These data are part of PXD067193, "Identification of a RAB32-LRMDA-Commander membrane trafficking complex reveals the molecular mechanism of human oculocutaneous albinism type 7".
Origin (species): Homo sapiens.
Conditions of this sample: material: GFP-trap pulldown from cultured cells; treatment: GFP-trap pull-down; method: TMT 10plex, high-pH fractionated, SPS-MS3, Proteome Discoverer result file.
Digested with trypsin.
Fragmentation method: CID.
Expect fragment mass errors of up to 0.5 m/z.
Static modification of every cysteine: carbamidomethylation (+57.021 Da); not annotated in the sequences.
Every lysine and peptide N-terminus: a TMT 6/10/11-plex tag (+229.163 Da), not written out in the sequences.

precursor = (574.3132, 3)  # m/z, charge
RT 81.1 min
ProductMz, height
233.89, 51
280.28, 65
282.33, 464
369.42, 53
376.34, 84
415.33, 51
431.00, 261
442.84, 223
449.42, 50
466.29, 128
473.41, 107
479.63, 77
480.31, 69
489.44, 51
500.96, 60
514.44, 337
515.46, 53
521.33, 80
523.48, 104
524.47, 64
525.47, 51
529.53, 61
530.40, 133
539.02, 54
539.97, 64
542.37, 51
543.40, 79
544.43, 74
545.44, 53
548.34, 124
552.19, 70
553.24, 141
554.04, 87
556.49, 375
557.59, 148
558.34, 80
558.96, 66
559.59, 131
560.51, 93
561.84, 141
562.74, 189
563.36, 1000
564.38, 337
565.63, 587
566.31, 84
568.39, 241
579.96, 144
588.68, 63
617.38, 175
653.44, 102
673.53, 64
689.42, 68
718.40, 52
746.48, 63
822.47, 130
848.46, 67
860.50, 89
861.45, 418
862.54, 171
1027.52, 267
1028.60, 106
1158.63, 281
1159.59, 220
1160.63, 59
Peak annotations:
- 563.36: y5
- 282.33: y5^2+
- 861.45: b6
- 514.44: b8-H2O^2+
- 564.38: y5 13C
- 1158.63: b9
- 1027.52: b8-H2O
- 431.00: y8^2+
- 568.39: prec-H2O^3+
- 1159.59: b9 13C
- 862.54: b6 13C
- 579.96: b9^2+
- 466.29: y4
- 1028.60: b8-H2O 13C
- 523.48: b8^2+
- 860.50: y8
- 543.40: b3-H2O
- 369.42: y3
- 718.40: a5
- 233.89: y4^2+
Candidate: MISNADPSIPPPPR (0.99)
Chemical formula: C73[13C]4H126N19[15N]O22S; Monoisotopic mass: 1719.9181 Da; Mass error: -0.2 ppm; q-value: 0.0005; Species: Homo sapiens; Precursor neutral mass: 1719.918 Da